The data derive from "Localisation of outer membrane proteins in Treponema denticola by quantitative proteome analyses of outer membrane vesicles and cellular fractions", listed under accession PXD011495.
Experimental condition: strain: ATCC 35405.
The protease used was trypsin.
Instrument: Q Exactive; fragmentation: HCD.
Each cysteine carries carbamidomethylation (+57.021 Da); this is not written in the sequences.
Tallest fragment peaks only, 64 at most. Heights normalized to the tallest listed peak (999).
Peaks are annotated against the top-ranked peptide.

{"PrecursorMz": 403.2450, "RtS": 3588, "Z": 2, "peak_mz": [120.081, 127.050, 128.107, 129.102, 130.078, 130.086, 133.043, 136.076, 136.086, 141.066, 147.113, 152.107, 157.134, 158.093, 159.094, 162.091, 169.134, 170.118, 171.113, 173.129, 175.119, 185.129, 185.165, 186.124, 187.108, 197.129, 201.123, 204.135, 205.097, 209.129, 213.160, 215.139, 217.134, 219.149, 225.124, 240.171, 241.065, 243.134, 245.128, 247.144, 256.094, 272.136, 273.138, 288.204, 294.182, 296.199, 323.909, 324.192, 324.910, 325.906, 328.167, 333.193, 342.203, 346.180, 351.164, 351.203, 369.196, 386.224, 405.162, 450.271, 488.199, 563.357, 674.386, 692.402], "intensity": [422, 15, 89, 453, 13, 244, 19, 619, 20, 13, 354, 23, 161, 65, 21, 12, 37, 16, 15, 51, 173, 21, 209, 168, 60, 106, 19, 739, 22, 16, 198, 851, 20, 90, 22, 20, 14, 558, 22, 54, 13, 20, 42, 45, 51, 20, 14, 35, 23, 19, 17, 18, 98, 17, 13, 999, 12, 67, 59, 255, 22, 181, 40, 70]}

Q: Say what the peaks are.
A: {"120.081": "Imm-F", "129.102": "y1-18", "130.086": "y1-17", "147.113": "y1", "185.165": "int. IV-28", "186.124": "y2-18", "187.108": "y2-17", "204.135": "y2", "205.097": "int. FG", "213.160": "int. IV", "215.139": "a2", "219.149": "int. VF-28", "225.124": "b2-18", "243.134": "b2", "247.144": "int. VF", "324.192": "int. EIV-18", "333.193": "y3-18", "342.203": "int. EIV", "351.203": "y3", "450.271": "y4", "563.357": "y5", "674.386": "y6-18", "692.402": "y6"}

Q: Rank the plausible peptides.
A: LEIVFGK
Probability correct: 99%

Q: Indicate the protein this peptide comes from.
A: Methyl-accepting chemotaxis protein DmcA (dmcA, F7IV85), residues 353 to 359.

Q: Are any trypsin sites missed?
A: Missed sites: 0.